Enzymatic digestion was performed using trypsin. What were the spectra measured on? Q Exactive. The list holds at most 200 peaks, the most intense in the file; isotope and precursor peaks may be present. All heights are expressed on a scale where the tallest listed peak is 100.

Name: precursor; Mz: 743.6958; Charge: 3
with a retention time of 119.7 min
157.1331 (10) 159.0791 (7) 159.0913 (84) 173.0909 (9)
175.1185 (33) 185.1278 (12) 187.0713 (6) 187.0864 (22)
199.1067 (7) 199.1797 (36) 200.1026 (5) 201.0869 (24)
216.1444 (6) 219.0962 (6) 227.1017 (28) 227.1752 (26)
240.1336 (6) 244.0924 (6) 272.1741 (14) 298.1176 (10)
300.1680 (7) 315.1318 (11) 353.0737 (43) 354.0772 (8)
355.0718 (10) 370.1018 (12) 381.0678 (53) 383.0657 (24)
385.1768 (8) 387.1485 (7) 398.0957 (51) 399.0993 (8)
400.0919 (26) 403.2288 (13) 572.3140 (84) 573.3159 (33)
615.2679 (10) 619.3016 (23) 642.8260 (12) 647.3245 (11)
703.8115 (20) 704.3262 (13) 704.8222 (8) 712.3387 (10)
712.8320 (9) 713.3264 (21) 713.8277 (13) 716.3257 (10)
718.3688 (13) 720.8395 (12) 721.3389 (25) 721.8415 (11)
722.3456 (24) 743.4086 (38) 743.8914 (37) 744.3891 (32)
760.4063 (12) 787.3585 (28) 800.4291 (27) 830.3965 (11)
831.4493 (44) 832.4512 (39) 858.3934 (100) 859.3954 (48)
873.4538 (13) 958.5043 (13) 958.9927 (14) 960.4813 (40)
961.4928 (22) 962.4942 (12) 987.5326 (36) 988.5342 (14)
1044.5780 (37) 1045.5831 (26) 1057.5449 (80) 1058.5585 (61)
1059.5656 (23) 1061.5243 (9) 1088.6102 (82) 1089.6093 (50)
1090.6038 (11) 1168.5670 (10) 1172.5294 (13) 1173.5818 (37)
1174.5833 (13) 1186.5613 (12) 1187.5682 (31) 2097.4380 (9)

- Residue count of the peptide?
  Its length is 20 residues.

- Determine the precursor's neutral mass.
  That works out to 2228.066 Da: (m/z − 1.00728) × 3.

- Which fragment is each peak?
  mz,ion
403.2288,y(4)
619.3016,y(6)
718.3688,y(7)
831.4493,y(8)
960.4813,y(9)
1057.5449,y(10)
615.2679,b(5)
716.3257,b(6)
787.3585,b(7)
858.3934,b(8)
1172.5294,b(10)
1168.5670,y(11)-NH3
385.1768,b(7)-H2O 2+
830.3965,a(8)
159.0913,W immonium
832.4512,y(8) iso1
859.3954,b(8) iso1
961.4928,y(9) iso1
962.4942,y(9) iso2

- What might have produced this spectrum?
  REDVDTAAWQPELVTDAQGK
Chance of being right: 99%
Alternatives: nothing close

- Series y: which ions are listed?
  y4, y6, y7, y8, y9 and y10.

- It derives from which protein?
  Alpha-2-macroglobulin homolog (PA4489, Q9HVT2), residues 852 to 871.

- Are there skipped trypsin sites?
  The peptide has 1, after R1.